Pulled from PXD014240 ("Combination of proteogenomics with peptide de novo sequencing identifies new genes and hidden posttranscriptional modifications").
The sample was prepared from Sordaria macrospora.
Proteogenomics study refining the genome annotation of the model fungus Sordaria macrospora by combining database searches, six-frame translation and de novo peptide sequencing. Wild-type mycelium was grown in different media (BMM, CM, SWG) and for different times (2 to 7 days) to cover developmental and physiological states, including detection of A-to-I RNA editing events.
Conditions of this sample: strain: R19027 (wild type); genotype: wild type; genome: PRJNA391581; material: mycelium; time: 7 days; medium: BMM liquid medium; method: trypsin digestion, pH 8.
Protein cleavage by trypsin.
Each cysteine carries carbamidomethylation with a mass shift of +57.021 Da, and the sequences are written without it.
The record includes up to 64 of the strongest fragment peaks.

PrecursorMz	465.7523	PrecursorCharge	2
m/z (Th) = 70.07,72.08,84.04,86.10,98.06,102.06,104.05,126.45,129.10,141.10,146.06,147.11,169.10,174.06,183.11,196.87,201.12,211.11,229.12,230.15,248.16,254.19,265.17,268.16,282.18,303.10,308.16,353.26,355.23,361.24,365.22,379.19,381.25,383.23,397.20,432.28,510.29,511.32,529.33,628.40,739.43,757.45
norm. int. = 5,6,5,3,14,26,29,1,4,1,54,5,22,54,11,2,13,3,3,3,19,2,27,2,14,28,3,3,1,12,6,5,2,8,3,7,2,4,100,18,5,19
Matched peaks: 147.11 y1 +K; 248.16 y2 +T; 361.24 y3 +I; 432.28 y4 +A; 529.33 y5 +P; 265.17 y5(2+); 628.40 y6 +V; 757.45 y7 +E; 174.06 b1 +(+42.01)-M; 303.10 b2 +E; 129.10 y1-H2O; 230.15 y2-H2O; 511.32 y5-H2O; 739.43 y7-H2O; 146.06 a1; 141.10 int(PA-CO); 169.10 int(PA); 201.12 int(EV-CO); 211.11 int(EV-H2O); 229.12 int(EV); 268.16 int(VPA); 282.18 int(PAI); 381.25 int(VPAI); 383.23 int(PAIT); 397.20 int(EVPA); 70.07 imm(P); 72.08 imm(V); 84.04 imm(E-H2O); 86.10 imm(L/I); 102.06 imm(E); 104.05 imm(M)
Matches:
  (+42.01)-MEVPAITK - very strong, 99%
Modified residues: acetylation on the N-terminus
Calculated mass: 929.4892 Da
Error: +0.9 ppm